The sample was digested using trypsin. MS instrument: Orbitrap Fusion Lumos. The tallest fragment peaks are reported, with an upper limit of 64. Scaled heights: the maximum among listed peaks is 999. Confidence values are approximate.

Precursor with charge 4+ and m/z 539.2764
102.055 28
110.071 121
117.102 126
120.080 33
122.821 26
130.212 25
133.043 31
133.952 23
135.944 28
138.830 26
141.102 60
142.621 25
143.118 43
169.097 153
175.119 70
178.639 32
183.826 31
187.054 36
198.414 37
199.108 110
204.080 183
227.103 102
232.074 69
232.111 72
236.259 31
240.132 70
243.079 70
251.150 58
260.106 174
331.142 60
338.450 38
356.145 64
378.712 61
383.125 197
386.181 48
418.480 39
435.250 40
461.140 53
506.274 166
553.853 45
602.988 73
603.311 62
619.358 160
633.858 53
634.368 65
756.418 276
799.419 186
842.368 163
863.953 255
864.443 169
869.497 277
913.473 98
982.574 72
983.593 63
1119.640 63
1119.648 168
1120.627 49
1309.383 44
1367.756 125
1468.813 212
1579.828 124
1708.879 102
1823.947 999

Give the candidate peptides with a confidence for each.
VC(+57.02)APEETTFHLLHLSLMR
Probability: 99%
Next best: nothing close

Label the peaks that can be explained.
[(1823.947, "y15"), (869.497, "y7"), (756.418, "y6"), (863.953, "y14(2+)"), (1468.813, "y12"), (799.419, "y13(2+)"), (204.080, "internal C(+57.02)A-CO"), (260.106, "b2"), (1119.648, "y9"), (506.274, "y4"), (619.358, "y5"), (169.097, "internal AP"), (1367.756, "y11"), (1579.828, "y13-H2O"), (110.071, "Imm-H"), (199.108, "internal PE-CO"), (1708.879, "y14-H2O"), (227.103, "internal PE"), (232.111, "a2"), (982.574, "y8"), (175.119, "y1"), (232.074, "internal C(+57.02)A"), (356.145, "internal PEE"), (378.712, "y6(2+)"), (141.102, "internal AP-CO"), (331.142, "b3"), (251.150, "internal HL"), (633.858, "y10(2+)"), (386.181, "internal TFH"), (435.250, "y7(2+)"), (120.080, "Imm-F"), (133.043, "Imm-C(cam)"), (102.055, "Imm-E")]

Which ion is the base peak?
At m/z 1823.947 the ion is y15, which denotes the last 15 residues (PEETTFHLLHLSLMR), charge 1+.

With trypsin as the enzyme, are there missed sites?
Missed sites: 0.

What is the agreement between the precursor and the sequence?
Expected m/z 539.2763; deviation +0.2 ppm.

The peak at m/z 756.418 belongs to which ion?
m/z 756.418 is y6: the last 6 residues (HLSLMR), charge 1+.